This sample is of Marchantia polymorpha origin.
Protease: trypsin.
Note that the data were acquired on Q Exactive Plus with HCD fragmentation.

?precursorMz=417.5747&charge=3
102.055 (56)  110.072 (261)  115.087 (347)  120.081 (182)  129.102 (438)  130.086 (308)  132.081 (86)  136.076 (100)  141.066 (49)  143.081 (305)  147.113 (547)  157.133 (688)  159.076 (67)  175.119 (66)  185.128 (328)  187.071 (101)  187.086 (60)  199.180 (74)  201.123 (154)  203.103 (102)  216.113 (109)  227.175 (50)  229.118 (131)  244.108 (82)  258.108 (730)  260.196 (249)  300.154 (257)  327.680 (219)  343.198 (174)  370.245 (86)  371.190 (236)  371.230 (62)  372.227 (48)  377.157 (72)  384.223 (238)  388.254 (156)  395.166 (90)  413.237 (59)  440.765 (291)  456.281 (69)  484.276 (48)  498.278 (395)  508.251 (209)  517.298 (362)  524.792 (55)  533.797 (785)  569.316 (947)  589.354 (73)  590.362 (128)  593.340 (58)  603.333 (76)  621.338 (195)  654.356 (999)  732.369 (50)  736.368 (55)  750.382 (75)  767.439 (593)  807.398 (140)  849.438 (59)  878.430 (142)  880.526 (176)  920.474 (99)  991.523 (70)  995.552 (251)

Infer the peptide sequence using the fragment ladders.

The neutral mass calculated from the precursor m/z 417.5747 and charge 3+ is 1249.702 Da.

The y series is read from the C-terminus and starts from water plus a proton (19.018):
y1 147.113: +128.095 = K
y2 260.196: +113.083 = L/I
y3 388.254: +128.058 = Q
y4 517.298: +129.044 = E
y5 654.356: +137.058 = H
y6 767.439: +113.083 = L/I
y7 880.526: +113.087 = L/I
y8 995.552: +115.026 = D
MH+ minus the last y ion: 255.16 = possibly R + V

With a proton (1.007) as the starting point, the b ladder from the N-terminus reads:
b2 185.128: +184.121 = possibly A + L/I
b ion 371.190: +186.062 = possibly W, or A + D, or E + G
b ion 484.276: +113.086 = L/I
b ion 991.523: +507.247 = unidentified residues
From the end of the b ladder to the whole peptide (MH+, less water): 241.18 = possibly K + L/I

Joining the ladders at b 185.128 and y 995.552: 71.04 = A

Reading, N- to C-terminus: {184.121}ADLLHEQLK (unresolved stretches are given as masses). L is written for L/I.

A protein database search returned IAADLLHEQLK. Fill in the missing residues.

IA accounts for the 184.121 gap (calc. 184.121).
Total: 1249.703 Da calculated, 1249.702 Da from the precursor.

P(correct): 0.99
Peak labels:
* 147.113 = y1
* 260.196 = y2
* 388.254 = y3
* 517.298 = y4
* 654.356 = y5
* 327.680 = y5^2
* 767.439 = y6
* 384.223 = y6^2
* 880.526 = y7
* 440.765 = y7^2
* 995.552 = y8
* 498.278 = y8^2
* 533.797 = y9^2
* 569.316 = y10^2
* 185.128 = b2
* 371.190 = b4
* 484.276 = b5
* 991.523 = b9
* 129.102 = y1-H2O
* 130.086 = y1-NH3
* 370.245 = y3-H2O
* 371.230 = y3-NH3
* 524.792 = y9-H2O^2
* 157.133 = a2
* 343.198 = a4
* 456.281 = a5
* 115.087 = int AA-CO
* 143.081 = int AA
* 159.076 = int AD-CO
* 187.071 = int AD
* 199.180 = int LL-CO
* 201.123 = int DL-CO
* 227.175 = int LL
* 229.118 = int DL
* 258.108 = int EQ
* 300.154 = int ADL
* 377.157 = int HEQ-H2O
* 395.166 = int HEQ
* 413.237 = int ADLL
* 508.251 = int LHEQ
* 102.055 = imm. E
* 110.072 = imm. H